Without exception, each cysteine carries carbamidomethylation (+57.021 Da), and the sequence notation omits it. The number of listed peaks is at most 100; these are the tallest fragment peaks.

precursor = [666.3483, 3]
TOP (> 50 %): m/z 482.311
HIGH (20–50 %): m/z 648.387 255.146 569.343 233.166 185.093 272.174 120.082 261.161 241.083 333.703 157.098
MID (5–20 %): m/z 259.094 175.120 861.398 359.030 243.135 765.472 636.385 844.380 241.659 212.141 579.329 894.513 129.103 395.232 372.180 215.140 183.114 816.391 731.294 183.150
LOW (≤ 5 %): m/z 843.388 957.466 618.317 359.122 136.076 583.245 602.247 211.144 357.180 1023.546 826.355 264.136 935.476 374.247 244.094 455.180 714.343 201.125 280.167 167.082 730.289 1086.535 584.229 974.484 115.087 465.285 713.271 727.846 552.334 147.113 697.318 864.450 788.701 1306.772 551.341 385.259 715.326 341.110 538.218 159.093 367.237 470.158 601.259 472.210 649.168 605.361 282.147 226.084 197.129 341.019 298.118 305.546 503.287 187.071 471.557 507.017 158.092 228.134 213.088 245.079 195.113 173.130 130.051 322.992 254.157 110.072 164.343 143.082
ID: LFLEDNELEEVPSPLPR
Probability correct: 99%
Modified residues: none
Monoisotopic mass: 1996.0153 Da
Precursor error: +3.9 ppm
Cleavages seen: 14 of 16
Species: Homo sapiens
Marked peaks: 175.120 is y1, 272.174 is y2, 385.259 is y3, 482.311 is y4, 241.659 is y4 2+, 569.343 is y5, 333.703 is y6 2+, 765.472 is y7, 894.513 is y8, 1023.546 is y9, 261.161 is b2, 374.247 is b3, 503.287 is b4, 618.317 is b5, 861.398 is b7, 974.484 is b8, 158.092 is y1-NH3, 255.146 is y2-NH3, 465.285 is y4-NH3, 648.387 is y6-H2O, 714.343 is b6-H2O, 715.326 is b6-NH3, 843.388 is b7-H2O, 844.380 is b7-NH3, 957.466 is b8-NH3, 233.166 is a2, 157.098 is int(PS-CO), 167.082 is int(PS-H2O), 183.150 is int(PL-CO), 185.093 is int(PS), 197.129 is int(VP), 211.144 is int(PL), 215.140 is int(LE-CO), 226.084 is int(NE-H2O), 241.083 is int(EE-H2O), 243.135 is int(LE), 244.094 is int(NE), 245.079 is int(ED), 259.094 is int(EE), 264.136 is int(PSP-H2O), 282.147 is int(PSP), 341.110 is int(EDN-H2O), 357.180 is int(NEL), 359.122 is int(EDN), 372.180 is int(ELE), 395.232 is int(PSPL), 120.082 is immonium F

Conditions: Source species: Homo sapiens. Acquired with HCD fragmentation.